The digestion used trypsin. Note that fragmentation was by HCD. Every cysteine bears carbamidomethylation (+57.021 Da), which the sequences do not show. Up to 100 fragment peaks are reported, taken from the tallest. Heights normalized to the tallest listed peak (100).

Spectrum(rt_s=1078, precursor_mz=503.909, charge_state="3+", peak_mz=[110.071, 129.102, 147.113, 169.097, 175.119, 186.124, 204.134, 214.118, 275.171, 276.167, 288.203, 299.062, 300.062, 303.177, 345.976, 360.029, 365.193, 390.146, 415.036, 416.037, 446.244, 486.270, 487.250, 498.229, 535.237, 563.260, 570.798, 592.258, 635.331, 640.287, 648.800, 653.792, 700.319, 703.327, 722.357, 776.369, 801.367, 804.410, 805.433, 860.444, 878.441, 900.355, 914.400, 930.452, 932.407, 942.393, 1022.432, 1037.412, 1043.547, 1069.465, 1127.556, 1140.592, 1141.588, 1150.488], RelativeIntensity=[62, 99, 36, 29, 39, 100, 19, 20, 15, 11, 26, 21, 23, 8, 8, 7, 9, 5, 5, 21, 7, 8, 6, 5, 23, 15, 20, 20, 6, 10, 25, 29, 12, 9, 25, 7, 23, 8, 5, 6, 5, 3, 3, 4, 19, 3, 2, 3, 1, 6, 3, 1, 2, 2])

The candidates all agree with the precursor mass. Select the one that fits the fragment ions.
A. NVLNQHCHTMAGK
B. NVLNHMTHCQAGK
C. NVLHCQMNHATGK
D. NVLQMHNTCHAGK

Option B.

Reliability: high
Annotated peaks: y1 = 147.113; y2 = 204.134; y3 = 275.171; y5 = 563.260; y6 = 700.319; y7 = 801.367; y8 = 932.407; y9 = 1069.465; y9++ = 535.237; y10++ = 592.258; y11++ = 648.800; b2 = 214.118; b11++ = 653.792; y1-H2O = 129.102; y8-H2O = 914.400; y11-NH3++ = 640.287; a2 = 186.124; prec-NH3+++ = 498.229; int LNH = 365.193; immonium H = 110.071